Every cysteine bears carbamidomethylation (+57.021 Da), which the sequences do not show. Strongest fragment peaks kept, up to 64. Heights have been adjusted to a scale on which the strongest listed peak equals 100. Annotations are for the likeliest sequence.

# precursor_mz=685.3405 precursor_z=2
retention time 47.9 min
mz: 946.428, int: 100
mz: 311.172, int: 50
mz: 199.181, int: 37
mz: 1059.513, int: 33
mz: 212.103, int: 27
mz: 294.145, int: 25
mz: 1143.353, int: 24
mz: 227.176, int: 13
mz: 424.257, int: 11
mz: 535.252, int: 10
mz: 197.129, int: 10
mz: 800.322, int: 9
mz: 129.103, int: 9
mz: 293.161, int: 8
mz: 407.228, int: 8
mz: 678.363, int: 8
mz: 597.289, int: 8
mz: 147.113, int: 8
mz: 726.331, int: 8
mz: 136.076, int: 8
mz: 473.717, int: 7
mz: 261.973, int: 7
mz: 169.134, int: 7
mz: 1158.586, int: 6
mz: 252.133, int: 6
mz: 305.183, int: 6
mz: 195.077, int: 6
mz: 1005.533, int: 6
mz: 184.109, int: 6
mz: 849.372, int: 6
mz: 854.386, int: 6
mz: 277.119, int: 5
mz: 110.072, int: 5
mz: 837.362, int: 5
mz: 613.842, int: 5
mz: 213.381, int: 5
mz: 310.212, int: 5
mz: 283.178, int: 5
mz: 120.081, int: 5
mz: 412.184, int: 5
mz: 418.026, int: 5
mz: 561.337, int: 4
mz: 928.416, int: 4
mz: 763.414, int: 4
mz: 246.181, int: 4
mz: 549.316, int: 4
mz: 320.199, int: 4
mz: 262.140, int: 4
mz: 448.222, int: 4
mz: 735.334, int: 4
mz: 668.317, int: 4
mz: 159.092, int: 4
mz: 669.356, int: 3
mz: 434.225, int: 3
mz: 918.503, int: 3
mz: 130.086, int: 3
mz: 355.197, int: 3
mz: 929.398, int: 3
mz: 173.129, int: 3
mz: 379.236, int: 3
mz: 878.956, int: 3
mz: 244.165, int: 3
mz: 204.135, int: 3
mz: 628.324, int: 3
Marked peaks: 129.103 = y1-H2O; 130.086 = y1-NH3; 147.113 = y1; 159.092 = imm(W); 169.134 = int. PV-CO; 184.109 = a2; 195.077 = b2-NH3; 197.129 = int. PV; 212.103 = b2; 262.140 = y2; 283.178 = a3; 293.161 = b3-H2O; 294.145 = b3-NH3; 310.212 = int. PVL; 311.172 = b3; 407.228 = b4-NH3; 412.184 = int. PNAE; 424.257 = b4; 448.222 = y3; 473.717 = y8²⁺; 535.252 = y4; 628.324 = y11²⁺; 735.334 = y6; 849.372 = y7; 928.416 = y8-H2O; 929.398 = y8-NH3; 946.428 = y8; 1059.513 = y9; 1158.586 = y10
Call: NPVLPNAESWDK
Certainty: 0.99
Mods: none | Formula: C61H92N16O20 | Monoisotopic mass: 1368.6674 Da | Error: -0.7 ppm | Cleavages seen: 10 of 11 | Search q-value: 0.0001 | Protein match: Sulfotransferase 6B1 (sult6b1, F1QYJ6) | Position in protein: 150-161 | Taxon: Danio rerio | Precursor neutral mass: 1368.666 Da | Stretches of unproven order: A7-E8

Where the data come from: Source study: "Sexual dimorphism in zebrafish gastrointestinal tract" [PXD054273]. The sample was prepared from Danio rerio. Sample conditions: material: gastrointestinal tract. The enzyme used for digestion was trypsin. MS/MS on Q Exactive HF, fragmentation by HCD.